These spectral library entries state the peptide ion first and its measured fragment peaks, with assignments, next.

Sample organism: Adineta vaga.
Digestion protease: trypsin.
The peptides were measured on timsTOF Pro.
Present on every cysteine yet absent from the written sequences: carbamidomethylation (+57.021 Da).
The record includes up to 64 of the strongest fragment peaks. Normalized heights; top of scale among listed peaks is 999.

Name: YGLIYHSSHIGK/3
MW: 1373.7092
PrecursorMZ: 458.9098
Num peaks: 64
273.130 65
284.213 69
301.130 75 internal YH
312.128 245 internal HSS
317.216 141 y3
318.224 79
334.179 68 b3
371.147 91
383.207 300 y7^2
420.272 110
421.196 84
425.216 185 internal SSHI
431.185 92
442.680 207
448.227 119
451.689 121
454.279 266 y4
455.738 84 y8-18^2
464.736 398 y8^2
482.235 66
513.775 80
521.784 215
541.311 119 y5
542.280 89
542.796 77
544.264 106
556.325 148
562.273 118
577.819 216 y10^2
584.256 210
584.319 221
592.305 139 b5-18
597.324 153 y11-18^2
597.829 227 y11-17^2
605.297 81
606.332 642 y11^2
610.332 177 b5
612.250 272
618.848 92
619.296 67
625.171 83
628.339 830 y6
653.343 93
671.349 104
688.370 77
697.340 178
701.366 85
707.327 135
725.339 290
740.372 92
747.392 222 b6
758.383 211
765.400 999 y7
766.419 111
782.368 81
800.377 103
838.423 69
867.461 69
877.436 126
895.440 307
910.452 82 y8-18
928.467 738 y8
1008.528 114
1042.553 77
Estimated confidence: very high

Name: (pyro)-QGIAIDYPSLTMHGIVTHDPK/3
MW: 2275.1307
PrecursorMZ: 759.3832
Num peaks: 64
244.166 211 y2
254.148 88 a3
282.145 229 b3
300.155 112 internal AID
325.190 179
350.205 33
353.183 679 b4
354.142 29 internal THD
376.153 42 internal DYP
404.207 28
421.262 35
434.244 34
435.241 27
438.271 185 a5
453.206 33
454.271 28
463.218 36 internal AIDY
466.268 189 b5
562.289 34
566.293 31
581.292 163 b6
597.303 196 y5
618.315 38 y11^2
624.307 29
645.316 40
674.855 56 y12^2
677.322 29
696.369 49 y6
718.370 101 y13^2
722.712 31
726.854 51
738.401 34
739.270 31
744.357 37 b7
753.385 30 parent-18^3
754.041 29
766.901 731 y14^2
766.922 33
767.400 756 y14^2+i
768.893 35
784.365 59
784.867 69
786.379 29
791.348 32
839.433 36 y15-18^2
841.412 37 b8
848.400 29
848.430 342 y15^2
849.411 43
866.473 114 y8
896.939 49 y16-18^2
897.931 38
898.446 29
905.945 999 y16^2
945.428 44
962.487 227 y17^2
988.499 36
992.459 33
997.999 35 y18^2
1003.534 60 y9
1027.502 42
1134.562 28 y10
1235.626 28 y11
1290.635 35
Estimated confidence: very high

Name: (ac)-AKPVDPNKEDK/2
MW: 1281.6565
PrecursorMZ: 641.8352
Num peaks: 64
281.115 38
312.155 46 internal PVD
325.223 57 internal KPV
339.206 54 b3
389.235 32
391.183 43 y3
427.234 50
434.256 102
434.765 41
439.272 41
440.254 38 internal KPVD
451.230 32
455.180 34
469.777 102
470.245 41
482.234 32
488.201 36
502.698 32
505.296 60
512.265 41 y9-18^2
521.264 245 y9^2
537.941 33
553.300 186 b5
569.288 68
583.365 52
585.316 143 y10^2
585.818 180 y10^2+i
593.303 91
597.331 36
598.248 38
606.757 48
611.262 40
620.760 36
625.256 42
632.829 95 parent-18^2
633.298 95
633.328 199 y5
633.603 35
634.274 42
634.301 241
634.792 123
635.319 82
638.811 32
643.782 88
649.366 43
651.346 36 internal PVDPNK
703.284 36
712.361 43 y6-18
713.359 80 y6-17
730.372 538 y6
780.392 67
796.474 32
845.400 207 y7
868.516 49
895.411 77
913.426 49
938.548 63
944.457 53 y8
945.475 36
1009.579 102
1021.534 34 b9
1023.511 75 y9-18
1041.518 999 y9
1080.612 186
Estimated confidence: very high

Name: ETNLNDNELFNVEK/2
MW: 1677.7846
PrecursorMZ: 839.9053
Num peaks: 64
214.156 139
276.155 180 y2
309.121 315
327.129 471 b3-18
375.228 200 y3
402.181 221
406.162 157
440.215 196 b4-18
458.226 689 b4
489.271 375 y4
509.238 169
529.299 194
530.281 171
555.242 133 b5-17
557.294 585
616.346 235
619.306 138 y5-17
622.361 251
636.244 131
636.340 880 y5
637.335 157
667.839 255 y11^2
670.384 322
694.348 183
704.322 251
715.325 187
715.838 180
715.855 143 y12-18^2
723.298 181
724.869 145 y12^2
731.838 126
749.417 410 y6
755.353 153
774.352 207
775.378 229 y13^2
798.380 134
807.379 132
809.880 131
815.367 142
818.837 165
831.390 434 parent-17^2
831.889 775 parent-17^2+i
832.371 207
841.753 999
841.922 235
842.085 842
842.421 377
862.374 473
879.466 232
912.371 150 b8-18
973.549 225
987.425 211
993.523 211
1009.444 867
1020.499 139
1051.475 268
1077.514 144
1107.538 291 y9
1108.515 149
1122.528 307
1123.489 141
1125.512 130
1141.549 167
1221.582 549 y10
Estimated confidence: very high